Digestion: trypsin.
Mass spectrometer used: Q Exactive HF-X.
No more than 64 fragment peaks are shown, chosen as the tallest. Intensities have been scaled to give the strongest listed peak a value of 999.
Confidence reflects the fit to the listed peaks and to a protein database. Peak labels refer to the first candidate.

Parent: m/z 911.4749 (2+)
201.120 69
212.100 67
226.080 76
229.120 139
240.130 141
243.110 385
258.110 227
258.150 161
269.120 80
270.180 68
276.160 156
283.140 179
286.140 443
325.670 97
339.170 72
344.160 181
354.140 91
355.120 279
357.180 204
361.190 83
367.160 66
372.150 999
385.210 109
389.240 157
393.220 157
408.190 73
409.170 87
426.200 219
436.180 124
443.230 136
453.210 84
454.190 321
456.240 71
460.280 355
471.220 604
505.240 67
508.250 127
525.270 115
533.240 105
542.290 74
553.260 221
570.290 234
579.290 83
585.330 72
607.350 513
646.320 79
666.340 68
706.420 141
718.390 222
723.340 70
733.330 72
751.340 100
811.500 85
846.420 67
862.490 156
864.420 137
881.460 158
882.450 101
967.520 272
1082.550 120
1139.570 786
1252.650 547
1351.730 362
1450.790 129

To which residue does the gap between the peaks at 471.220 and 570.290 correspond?
The residue mass of valine (V) is 99.068, which matches the gap of 99.070.

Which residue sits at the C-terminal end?
The residue is lysine (K).

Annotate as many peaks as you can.
276.16: y2 +EK, 389.24: y3 +L, 460.28: y4 +A, 607.35: y5 +F, 706.42: y6 +V, 967.52: y9 +GGF, 1082.55: y10 +D, 1139.57: y11 +G, 1252.65: y12 +I, 1351.73: y13 +V, 1450.79: y14 +V, 243.11: b3 +NAG, 372.15: b4 +E, 471.22: b5 +V, 570.29: b6 +V, 258.15: y2-H2O, 226.08: b3-NH3, 354.14: b4-H2O, 355.12: b4-NH3, 453.21: b5-H2O, 454.19: b5-NH3, 553.26: b6-NH3, 666.34: b7-NH3, 542.29: a6, 229.12: EV internal, 258.11: AGE internal, 270.18: VIG internal, 286.14: GEV internal, 357.18: AGEV internal, 361.19: GGFV internal, 385.21: GEVV internal

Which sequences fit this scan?
NAGEVVIGDGGFVFALEK (prob. 0.99)